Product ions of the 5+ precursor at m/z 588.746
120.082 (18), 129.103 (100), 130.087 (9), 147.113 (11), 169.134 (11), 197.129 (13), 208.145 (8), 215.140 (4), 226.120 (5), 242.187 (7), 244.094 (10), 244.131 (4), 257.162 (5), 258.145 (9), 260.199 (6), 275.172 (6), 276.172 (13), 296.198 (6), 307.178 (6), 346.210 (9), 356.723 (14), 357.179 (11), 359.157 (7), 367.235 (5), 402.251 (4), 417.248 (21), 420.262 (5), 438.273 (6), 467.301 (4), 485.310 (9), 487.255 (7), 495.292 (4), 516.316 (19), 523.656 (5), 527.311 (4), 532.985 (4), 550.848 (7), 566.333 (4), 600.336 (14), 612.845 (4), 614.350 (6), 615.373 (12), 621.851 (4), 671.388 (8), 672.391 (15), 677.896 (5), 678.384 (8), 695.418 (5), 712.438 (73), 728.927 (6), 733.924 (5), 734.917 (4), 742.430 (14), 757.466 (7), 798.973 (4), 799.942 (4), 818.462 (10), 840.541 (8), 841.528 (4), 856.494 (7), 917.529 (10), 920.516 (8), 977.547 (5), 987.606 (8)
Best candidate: LKKDDKKKELQELNELFKPVVAAQK - 0.99
Modifications: none
Elemental formula: C133H227N35O39
Calculated monoisotopic mass: 2938.6855 Da
Intensity explained: 78%
Bonds covered: 14 of 24
Source protein: Zinc finger CCCH domain-containing protein 15 (ZC3H15, Q8WU90)
Protein positions: 69-93
Observed mass: 2938.694 Da
Fragment ions:
120.082 18 Imm-F
129.103 100 y1-18
130.087 9 y1-17
147.113 11 y1
169.134 11 internal PV-28
197.129 13 internal PV
208.145 8 n/a
215.140 4 n/a
226.120 5 n/a
242.187 7 b2
244.094 10 internal NE
244.131 4 internal KD
257.162 5 y2-18
258.145 9 y2-17
260.199 6 n/a
275.172 6 y2
276.172 13 internal FK
296.198 6 internal PVV
307.178 6 n/a
346.210 9 y3
356.723 14 y7^2+
357.179 11 internal ELN
359.157 7 internal KDD
367.235 5 internal PVVA
402.251 4 n/a
417.248 21 y4
420.262 5 n/a
438.273 6 internal PVVAA
467.301 4 b4-18
485.310 9 b4
487.255 7 internal KKDD
495.292 4 b12^3+
516.316 19 y5
523.656 5 n/a
527.311 4 n/a
532.985 4 b13^3+
550.848 7 y10^2+
566.333 4 internal PVVAAQ
600.336 14 b5
612.845 4 n/a
614.350 6 n/a
615.373 12 n/a
621.851 4 n/a
671.388 8 n/a
672.391 15 y12^2+
677.896 5 n/a
678.384 8 n/a
695.418 5 y7-17
712.438 73 y7
728.927 6 y13^2+
733.924 5 b12-17^2+
734.917 4 n/a
742.430 14 b12^2+
757.466 7 n/a
798.973 4 b13^2+
799.942 4 n/a
818.462 10 n/a
840.541 8 y8
841.528 4 n/a
856.494 7 n/a
917.529 10 n/a
920.516 8 b15^2+
977.547 5 n/a
987.606 8 y9

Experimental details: Sample organism: Homo sapiens. The proteins were cleaved with trypsin. Acquired with HCD fragmentation.